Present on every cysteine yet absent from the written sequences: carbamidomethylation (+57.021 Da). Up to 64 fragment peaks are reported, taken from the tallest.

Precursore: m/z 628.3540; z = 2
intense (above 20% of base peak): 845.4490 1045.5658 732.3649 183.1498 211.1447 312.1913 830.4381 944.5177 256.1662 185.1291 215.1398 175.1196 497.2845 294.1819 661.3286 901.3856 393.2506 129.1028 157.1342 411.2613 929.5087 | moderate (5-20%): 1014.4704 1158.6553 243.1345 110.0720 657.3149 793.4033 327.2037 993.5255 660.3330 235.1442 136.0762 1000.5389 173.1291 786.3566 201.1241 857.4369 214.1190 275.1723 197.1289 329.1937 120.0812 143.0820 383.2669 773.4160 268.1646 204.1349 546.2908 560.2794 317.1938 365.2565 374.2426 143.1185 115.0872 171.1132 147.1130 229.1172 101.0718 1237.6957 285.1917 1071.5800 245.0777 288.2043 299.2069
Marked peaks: 129.1028 -> y1-H2O, 147.1130 -> y1, 157.1342 -> a2, 185.1291 -> b2, 204.1349 -> y2, 256.1662 -> b3, 275.1723 -> y3, 299.2069 -> a4, 327.2037 -> b4, 374.2426 -> y4, 546.2908 -> y6, 660.3330 -> y7, 773.4160 -> y8, 830.4381 -> y9, 929.5087 -> y10, 1000.5389 -> y11, 1071.5800 -> y12
Rank 1: IAAAVGINGDVAGK - firm, 99%
Molecular formula: C54H94N16O18; Theoretical neutral mass: 1254.6932 Da; Mass error: +0.2 ppm; Protein: GMP reductase (guaB3, A0ABY3ZAC7); Protein positions: 217-230; Taxon: Streptomyces rimosus; Neutral mass: 1254.693 Da; Residues whose order the peaks leave open: I1-A2, G9-D10
Probably mixed in: PLTVIATNEAAR/2 at m/z 628.35, with 175.1196 -> y1, 211.1447 -> b2, 312.1913 -> b3, 317.1938 -> y3, 411.2613 -> b4, 560.2794 -> y5, 661.3286 -> y6, 732.3649 -> y7, 845.4490 -> y8, 944.5177 -> y9, 1045.5658 -> y10, 1158.6553 -> y11

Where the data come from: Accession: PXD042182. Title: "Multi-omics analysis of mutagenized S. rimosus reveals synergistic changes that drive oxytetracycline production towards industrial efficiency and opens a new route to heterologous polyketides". The sample material stems from Streptomyces rimosus subsp. rimosus. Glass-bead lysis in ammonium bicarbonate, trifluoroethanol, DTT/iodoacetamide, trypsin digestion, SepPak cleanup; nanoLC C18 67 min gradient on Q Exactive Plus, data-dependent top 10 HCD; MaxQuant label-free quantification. Experimental condition: material: cells. Proteins were cut into peptides with trypsin. The software merged each recognised isotope cluster into one peak at charge 1.